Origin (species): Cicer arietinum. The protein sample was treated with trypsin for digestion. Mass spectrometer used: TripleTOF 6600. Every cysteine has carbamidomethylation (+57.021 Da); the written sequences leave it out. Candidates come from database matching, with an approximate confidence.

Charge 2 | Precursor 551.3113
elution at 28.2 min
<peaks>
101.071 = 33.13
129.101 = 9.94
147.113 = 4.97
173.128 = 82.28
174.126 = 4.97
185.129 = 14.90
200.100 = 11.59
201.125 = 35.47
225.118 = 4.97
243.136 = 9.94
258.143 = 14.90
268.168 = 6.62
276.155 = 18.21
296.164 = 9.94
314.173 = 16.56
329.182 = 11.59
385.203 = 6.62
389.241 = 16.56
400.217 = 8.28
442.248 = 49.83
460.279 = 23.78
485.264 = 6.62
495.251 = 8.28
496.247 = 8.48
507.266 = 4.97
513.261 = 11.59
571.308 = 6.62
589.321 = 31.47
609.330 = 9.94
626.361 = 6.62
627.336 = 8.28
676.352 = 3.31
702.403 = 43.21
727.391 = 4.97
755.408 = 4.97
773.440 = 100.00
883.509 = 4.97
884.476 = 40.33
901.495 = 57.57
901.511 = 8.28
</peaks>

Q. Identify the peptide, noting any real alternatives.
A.
- SLQALEAIEK: very strong, 99%

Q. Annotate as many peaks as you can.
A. 147.113: y1 | 276.155: y2 | 389.241: y3 | 460.279: y4 | 589.321: y5 | 702.403: y6 | 773.440: y7 | 901.495: y8 | 201.125: b2 | 329.182: b3 | 400.217: b4 | 129.101: y1-H2O | 258.143: y2-H2O | 571.308: y5-H2O | 884.476: y8-NH3 | 442.248: y8-H2O^2 | 173.128: a2 | 185.129: int(AL) | 243.136: int(LE) | 314.173: int(ALE) | 101.071: imm Q

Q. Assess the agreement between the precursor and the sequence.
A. Error +0.3 ppm vs. calculated m/z 551.3111.

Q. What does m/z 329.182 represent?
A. m/z 329.182 is assigned as b3, that is, the first 3 residues (SLQ), charge 1+.

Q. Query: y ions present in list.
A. y1, y2, y3, y4, y5, y6, y7 and y8.